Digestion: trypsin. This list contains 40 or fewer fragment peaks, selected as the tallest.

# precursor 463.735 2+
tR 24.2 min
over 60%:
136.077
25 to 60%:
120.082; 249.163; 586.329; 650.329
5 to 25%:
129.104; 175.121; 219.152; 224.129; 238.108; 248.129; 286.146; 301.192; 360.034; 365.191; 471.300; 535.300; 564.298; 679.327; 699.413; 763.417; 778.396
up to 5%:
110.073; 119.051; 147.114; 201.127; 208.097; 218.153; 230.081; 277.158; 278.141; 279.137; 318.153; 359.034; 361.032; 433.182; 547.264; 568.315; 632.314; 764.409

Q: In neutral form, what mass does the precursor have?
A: Using (m/z − 1.00728) × 2, the mass is 925.455 Da.

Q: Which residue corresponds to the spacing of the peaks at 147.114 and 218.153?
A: Subtraction gives 71.039, which matches the residue mass of alanine (A) (71.037).

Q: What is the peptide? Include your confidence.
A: YLDGIM(+15.99)AK
Reliability: 99%
Next best: none in contention

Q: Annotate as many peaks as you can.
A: y1-H2O 129.104 | imm(Y) 136.077 | y1 147.114 | y2-NH3 201.127 | y2 218.153 | a2 249.163 | b2 277.158 | LDG internal 286.146 | y3-CH4SO 301.192 | GIM(+15.99) internal 318.153 | y3 365.191 | DGIM(+15.99) internal 433.182 | y5-CH4SO 471.300 | y5 535.300 | y6-CH4SO 586.329 | y6-H2O 632.314 | y6 650.329 | y7-CH4SO 699.413 | y7 763.417

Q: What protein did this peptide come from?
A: FI07923p (Karybeta3, Q9VN44), residues 482 to 489.